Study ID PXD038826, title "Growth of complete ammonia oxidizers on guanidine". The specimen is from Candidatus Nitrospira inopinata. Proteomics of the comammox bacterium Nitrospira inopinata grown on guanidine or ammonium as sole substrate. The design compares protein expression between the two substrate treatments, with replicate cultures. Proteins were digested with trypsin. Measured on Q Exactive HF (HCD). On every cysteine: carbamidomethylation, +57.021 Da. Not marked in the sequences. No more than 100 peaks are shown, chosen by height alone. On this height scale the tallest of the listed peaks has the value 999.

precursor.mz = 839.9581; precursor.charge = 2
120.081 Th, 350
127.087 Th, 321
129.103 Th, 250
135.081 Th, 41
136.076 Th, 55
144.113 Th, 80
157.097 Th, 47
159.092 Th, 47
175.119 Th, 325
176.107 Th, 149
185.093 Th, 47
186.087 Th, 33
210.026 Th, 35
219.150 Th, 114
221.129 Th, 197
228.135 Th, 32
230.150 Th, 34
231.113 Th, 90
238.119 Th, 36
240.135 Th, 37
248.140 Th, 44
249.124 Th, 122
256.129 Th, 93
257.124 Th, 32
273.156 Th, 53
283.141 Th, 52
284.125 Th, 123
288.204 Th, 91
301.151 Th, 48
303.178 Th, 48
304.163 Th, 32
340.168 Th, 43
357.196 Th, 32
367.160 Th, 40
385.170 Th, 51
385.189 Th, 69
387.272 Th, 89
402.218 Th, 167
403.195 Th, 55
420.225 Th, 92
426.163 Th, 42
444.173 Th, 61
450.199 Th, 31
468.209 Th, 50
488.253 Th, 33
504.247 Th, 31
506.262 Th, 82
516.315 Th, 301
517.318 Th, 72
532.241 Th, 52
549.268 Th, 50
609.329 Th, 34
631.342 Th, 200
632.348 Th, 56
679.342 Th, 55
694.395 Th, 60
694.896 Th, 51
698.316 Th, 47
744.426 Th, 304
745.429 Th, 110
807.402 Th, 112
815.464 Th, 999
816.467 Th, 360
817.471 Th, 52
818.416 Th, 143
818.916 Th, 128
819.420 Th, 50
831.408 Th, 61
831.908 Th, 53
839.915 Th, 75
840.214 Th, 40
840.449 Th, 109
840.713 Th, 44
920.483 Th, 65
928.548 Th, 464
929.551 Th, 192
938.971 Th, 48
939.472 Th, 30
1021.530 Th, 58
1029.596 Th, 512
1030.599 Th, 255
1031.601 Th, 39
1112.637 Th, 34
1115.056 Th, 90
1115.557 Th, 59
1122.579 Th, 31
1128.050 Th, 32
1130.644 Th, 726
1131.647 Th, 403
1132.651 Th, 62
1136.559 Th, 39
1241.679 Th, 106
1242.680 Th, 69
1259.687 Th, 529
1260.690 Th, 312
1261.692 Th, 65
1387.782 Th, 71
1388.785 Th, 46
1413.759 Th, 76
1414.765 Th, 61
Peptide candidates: {"FTK[Carbamyl]ETTIALDEVLR": "fairly confident"}
Modifications: carbamylation on K3
Intensity explained: 68%
Bond coverage: 12 of 13
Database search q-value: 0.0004
Residues whose order the peaks leave open: F1-T2
Identified fragments: 120.081 [imm F], 175.119 [y1], 221.129 [a2], 231.113 [b2-H2O], 249.124 [b2], 273.156 [int(TK[Carbamyl])], 283.141 [int(K[Carbamyl]E-H2O)], 288.204 [y2], 301.151 [int(K[Carbamyl]E)], 387.272 [y3], 402.218 [b3-H2O], 403.195 [b3-NH3], 420.225 [b3], 516.315 [y4], 517.318 [y4 M+1], 532.241 [b4-NH3], 549.268 [b4], 631.342 [y5], 632.348 [y5 M+1], 744.426 [y6], 745.429 [y6 M+1], 815.464 [y7], 816.467 [y7 M+1], 817.471 [y7 M+2], 928.548 [y8], 929.551 [y8 M+1], 1029.596 [y9], 1030.599 [y9 M+1], 1031.601 [y9 M+2], 1112.637 [y10-H2O], 1130.644 [y10], 1131.647 [y10 M+1], 1132.651 [y10 M+2], 1241.679 [y11-H2O], 1242.680 [y11-H2O M+1], 1259.687 [y11], 1260.690 [y11 M+1], 1261.692 [y11 M+2], 1413.759 [y12-NH3], 1414.765 [y12-NH3 M+1]